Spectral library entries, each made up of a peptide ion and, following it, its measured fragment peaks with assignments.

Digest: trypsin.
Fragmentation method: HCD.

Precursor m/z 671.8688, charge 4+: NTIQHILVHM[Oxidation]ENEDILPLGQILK
186.088 -> 5 int(GQ); 187.144 -> 4 y3++
188.104 -> 6 a2; 198.088 -> 5 b2-H2O
201.124 -> 4; 211.145 -> 8 int(LP)
216.099 -> 8 b2; 217.082 -> 6
260.197 -> 5 y2; 288.118 -> 6
299.172 -> 13 int(LGQ); 311.172 -> 5 b3-H2O
322.155 -> 4; 329.182 -> 5 b3
350.149 -> 4; 368.230 -> 4
373.281 -> 4 y3; 384.753 -> 34 y7++
396.224 -> 22 int(PLGQ); 474.271 -> 4
481.316 -> 6; 492.286 -> 4
509.309 -> 17 int(PLGQI); 558.361 -> 20 y5
594.301 -> 8 b5; 594.396 -> 4
622.393 -> 8 int(PLGQIL); 635.197 -> 4
650.365 -> 4; 707.386 -> 12 b6
708.256 -> 4; 723.865 -> 4 b12++
724.359 -> 5; 738.335 -> 6
738.859 -> 4; 739.366 -> 4
747.402 -> 5; 749.427 -> 4
756.882 -> 4; 768.498 -> 100 y7
772.257 -> 11; 788.378 -> 7 b13++
805.385 -> 8; 813.898 -> 23
814.399 -> 26; 820.467 -> 10 b7
836.885 -> 6 b14-H2O++; 837.384 -> 15 b14-NH3++
845.897 -> 81 b14++; 856.946 -> 4
870.935 -> 5; 871.326 -> 4
880.455 -> 4; 881.583 -> 4 y8
888.439 -> 9; 888.943 -> 10
893.930 -> 4 b15-NH3++; 902.434 -> 15 b15++
919.534 -> 12 b8; 984.414 -> 6
994.516 -> 10; 1056.607 -> 6
1097.507 -> 5; 1234.550 -> 6
Confidence: 99%

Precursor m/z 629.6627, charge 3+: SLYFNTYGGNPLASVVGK
130.065 -> 9; 130.086 -> 11 y1-NH3
132.080 -> 6; 136.076 -> 100 imm(Y)
143.118 -> 7; 147.113 -> 21 y1
159.079 -> 6; 159.092 -> 48
171.150 -> 10 int(VV-CO); 173.129 -> 58 a2
175.119 -> 17; 183.113 -> 8 b2-H2O
183.149 -> 16 int(PL-CO); 184.072 -> 6
185.165 -> 6; 186.125 -> 11 y2-H2O
187.107 -> 7 y2-NH3; 197.128 -> 7
199.144 -> 8 int(VV); 201.124 -> 48 b2
204.135 -> 20 y2; 211.144 -> 11 int(PL)
214.098 -> 7; 216.099 -> 11 int(NT)
229.096 -> 6 int(GGN); 229.118 -> 8
237.123 -> 8 int(TY-CO); 240.135 -> 10 int(ASV-H2O)
244.165 -> 27; 258.146 -> 7 int(ASV)
262.119 -> 7 int(FN); 265.119 -> 8 int(TY)
282.182 -> 15 int(PLA); 283.144 -> 14 int(YF-CO)
293.115 -> 6; 303.203 -> 24 y3
311.138 -> 9 int(YF); 355.198 -> 10
357.179 -> 11; 358.210 -> 16
364.190 -> 10 b3; 385.743 -> 16 y8++
403.161 -> 6; 450.271 -> 9
474.253 -> 14; 475.259 -> 17
489.303 -> 16 y5; 560.342 -> 34 y6
602.362 -> 12; 639.303 -> 6
649.314 -> 7; 673.432 -> 8 y7
685.398 -> 19; 686.400 -> 25
726.346 -> 8 b6; 770.480 -> 43 y8
812.379 -> 13; 830.473 -> 7
873.483 -> 7; 941.422 -> 7
952.407 -> 7; 959.505 -> 8
998.552 -> 7; 1040.500 -> 6
Confidence: 99%

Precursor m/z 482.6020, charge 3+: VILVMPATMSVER
101.071 -> 21; 102.056 -> 24 imm(E)
104.053 -> 45 imm(M); 110.072 -> 29
120.081 -> 94; 129.102 -> 37
130.087 -> 23; 136.076 -> 42
141.103 -> 11; 143.118 -> 16
147.113 -> 35; 155.118 -> 10
157.097 -> 11; 157.133 -> 10
158.093 -> 14 y1-NH3; 159.113 -> 12
169.097 -> 14; 173.129 -> 21
175.119 -> 44 y1; 183.150 -> 18
185.165 -> 100 a2; 197.129 -> 15
199.181 -> 13; 201.123 -> 10
203.121 -> 9; 205.100 -> 11
213.160 -> 81 b2; 215.139 -> 13
217.135 -> 10; 227.175 -> 13
231.117 -> 9; 242.150 -> 13
252.135 -> 9 int(PAT-H2O); 270.146 -> 9 int(PAT)
317.218 -> 20; 326.245 -> 30 b3
381.212 -> 9; 403.230 -> 10 y3
408.743 -> 12; 425.317 -> 20 b4
430.303 -> 19; 436.718 -> 15 y8-H2O++
490.263 -> 64 y4; 491.260 -> 14
494.298 -> 11; 506.273 -> 12
534.269 -> 26; 541.339 -> 9
605.342 -> 12; 606.344 -> 27
619.357 -> 11; 621.302 -> 32 y5
647.351 -> 12; 671.444 -> 10
694.409 -> 11; 719.432 -> 19
722.353 -> 31 y6; 775.372 -> 11 y7-H2O
776.388 -> 29; 793.383 -> 11 y7
800.482 -> 13; 816.475 -> 11
872.425 -> 20 y8-H2O; 890.441 -> 27 y8
Confidence: 99%